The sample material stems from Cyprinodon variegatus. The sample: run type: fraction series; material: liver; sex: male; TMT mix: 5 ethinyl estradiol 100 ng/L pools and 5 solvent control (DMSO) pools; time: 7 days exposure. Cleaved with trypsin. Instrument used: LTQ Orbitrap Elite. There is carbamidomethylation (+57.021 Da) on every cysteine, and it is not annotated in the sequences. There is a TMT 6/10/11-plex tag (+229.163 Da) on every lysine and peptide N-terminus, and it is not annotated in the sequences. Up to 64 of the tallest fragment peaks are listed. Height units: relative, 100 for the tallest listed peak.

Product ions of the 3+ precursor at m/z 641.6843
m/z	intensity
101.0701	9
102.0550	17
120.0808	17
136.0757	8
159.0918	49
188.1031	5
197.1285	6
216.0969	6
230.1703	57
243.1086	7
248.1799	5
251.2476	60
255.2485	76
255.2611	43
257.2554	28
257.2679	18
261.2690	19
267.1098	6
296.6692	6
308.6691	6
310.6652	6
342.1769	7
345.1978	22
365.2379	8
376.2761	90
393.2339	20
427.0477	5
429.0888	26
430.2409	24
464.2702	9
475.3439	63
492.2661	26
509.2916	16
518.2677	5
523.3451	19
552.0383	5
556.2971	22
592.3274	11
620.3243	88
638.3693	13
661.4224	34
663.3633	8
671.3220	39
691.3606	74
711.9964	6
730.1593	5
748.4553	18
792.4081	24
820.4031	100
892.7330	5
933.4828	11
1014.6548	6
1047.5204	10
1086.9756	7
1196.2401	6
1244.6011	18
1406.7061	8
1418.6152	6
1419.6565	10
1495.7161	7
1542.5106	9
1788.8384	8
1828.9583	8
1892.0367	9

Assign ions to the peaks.
101.07: Imm-Q
102.06: Imm-E
120.08: Imm-F
159.09: Imm-W
188.10: internal-QS-CO
216.10: internal-QS
230.17: tag ion
243.11: internal-NQ
345.20: b1
376.28: y1
464.27: a2
475.34: y2
492.27: b2
592.33: a3
620.32: b3
661.42: y3
663.36: a4
691.36: b4
748.46: y4
792.41: a5
820.40: b5
933.48: b6
1047.52: b7
1244.60: b9-H2O

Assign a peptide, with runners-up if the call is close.
DFQAELNQSWVK, probability 99%